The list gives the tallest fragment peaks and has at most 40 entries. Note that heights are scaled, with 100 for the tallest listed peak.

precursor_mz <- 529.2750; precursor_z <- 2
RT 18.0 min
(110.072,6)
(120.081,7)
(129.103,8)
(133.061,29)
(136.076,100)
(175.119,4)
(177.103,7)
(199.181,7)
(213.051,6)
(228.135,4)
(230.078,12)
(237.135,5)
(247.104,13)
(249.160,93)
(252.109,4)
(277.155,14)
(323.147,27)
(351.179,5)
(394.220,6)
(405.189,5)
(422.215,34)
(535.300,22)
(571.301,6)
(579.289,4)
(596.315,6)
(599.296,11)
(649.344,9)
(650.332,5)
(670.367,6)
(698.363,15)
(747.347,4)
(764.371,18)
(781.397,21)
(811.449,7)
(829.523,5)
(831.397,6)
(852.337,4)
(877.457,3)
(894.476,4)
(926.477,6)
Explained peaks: 133.06 y(1); 247.10 y(2); 596.32 y(5); 781.40 y(7); 894.48 y(8); 277.16 b(2); 599.30 b(5); 698.36 b(6); 811.45 b(7); 230.08 y(2)-NH3; 579.29 y(5)-NH3; 764.37 y(7)-NH3; 877.46 y(8)-NH3; 249.16 a(2); 571.30 a(5); 670.37 a(6); 228.14 int(LN); 237.14 int(HV); 252.11 int(NH); 323.15 int(ANH); 351.18 int(NHV); 422.22 int(ANHV); 110.07 immonium H; 136.08 immonium Y
Peptide candidates:
* YIANHVLNN (confident)
Mods: none
Molecular formula: C47H72N14O14
Monoisotopic mass: 1056.5352 Da
Precursor mass error: +0.2 ppm
Matched intensity: 80%
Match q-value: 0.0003
Protein: Carboxypeptidase B (cpb1, F1QJN9)
Position in protein: 406-414
Peptide ends: one end was not made by the enzyme
Residues whose order the peaks leave open: A3-N4

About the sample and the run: Material from Danio rerio was analysed. Recorded for this sample: material: gastrointestinal tract. Digestion protease: trypsin. Spectra from Q Exactive HF, fragmentation method HCD.